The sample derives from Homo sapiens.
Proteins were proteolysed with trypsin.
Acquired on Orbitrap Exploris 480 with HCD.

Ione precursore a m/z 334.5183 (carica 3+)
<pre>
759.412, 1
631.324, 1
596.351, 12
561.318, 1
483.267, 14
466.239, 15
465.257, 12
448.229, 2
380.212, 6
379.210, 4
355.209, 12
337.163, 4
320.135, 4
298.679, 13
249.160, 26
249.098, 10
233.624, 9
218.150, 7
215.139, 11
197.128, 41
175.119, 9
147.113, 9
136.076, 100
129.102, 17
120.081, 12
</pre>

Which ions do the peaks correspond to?
129.102 is y1-H2O, 136.076 is Y immonium, 147.113 is y1, 215.139 is a2, 218.150 is y2, 233.624 is y4-NH3++, 298.679 is y5++, 337.163 is internal-QHA, 355.209 is y3, 379.210 is internal-IQH, 380.212 is y6++, 465.257 is y4-H2O, 466.239 is y4-NH3, 483.267 is y4, 596.351 is y5, 759.412 is y6

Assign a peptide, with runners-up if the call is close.
ELYIQHAK [99%]

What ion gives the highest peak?
m/z 136.076 is identified as Y immonium, representing the immonium ion of tyrosine.

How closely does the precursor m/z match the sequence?
The m/z calculates to 334.5187, so the error is -1.1 ppm.

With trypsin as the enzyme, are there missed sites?
None were missed.